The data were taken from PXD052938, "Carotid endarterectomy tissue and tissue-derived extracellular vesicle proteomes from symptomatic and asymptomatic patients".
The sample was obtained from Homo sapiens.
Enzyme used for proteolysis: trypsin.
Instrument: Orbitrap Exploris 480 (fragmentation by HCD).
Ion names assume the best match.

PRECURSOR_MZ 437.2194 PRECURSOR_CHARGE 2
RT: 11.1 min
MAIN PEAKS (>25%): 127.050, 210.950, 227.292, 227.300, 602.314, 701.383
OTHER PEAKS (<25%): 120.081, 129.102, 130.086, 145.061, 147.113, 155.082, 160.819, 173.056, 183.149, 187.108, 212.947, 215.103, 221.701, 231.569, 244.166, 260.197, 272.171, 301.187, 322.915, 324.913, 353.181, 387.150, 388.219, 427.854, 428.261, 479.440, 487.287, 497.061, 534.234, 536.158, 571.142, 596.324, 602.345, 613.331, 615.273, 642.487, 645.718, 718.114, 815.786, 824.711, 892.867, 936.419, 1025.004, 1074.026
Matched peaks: 147.113 [y(1) +K], 244.166 [y(2) +P], 301.187 [y(3) +G], 388.219 [y(4) +S], 487.287 [y(5) +V], 602.314 [y(6) +D], 701.383 [y(7) +V], 173.056 [b(2) +GD], 387.150 [b(4) +VD], 129.102 [y(1)-H2O], 130.086 [y(1)-NH3], 145.061 [a(2)]
Candidate peptides:
1. GDVDVSGPK, 99%
PTMs: none
Elemental formula: C36H60N10O15
Mass error: +0.3 ppm
Cleavages seen: 7 of 8
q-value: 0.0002
Protein: Neuroblast differentiation-associated protein AHNAK (AHNAK, Q09666)
Location: 3309-3317
Protein's organism: Homo sapiens
Observed mass: 872.424 Da
Residues whose order the peaks leave open: G1-D2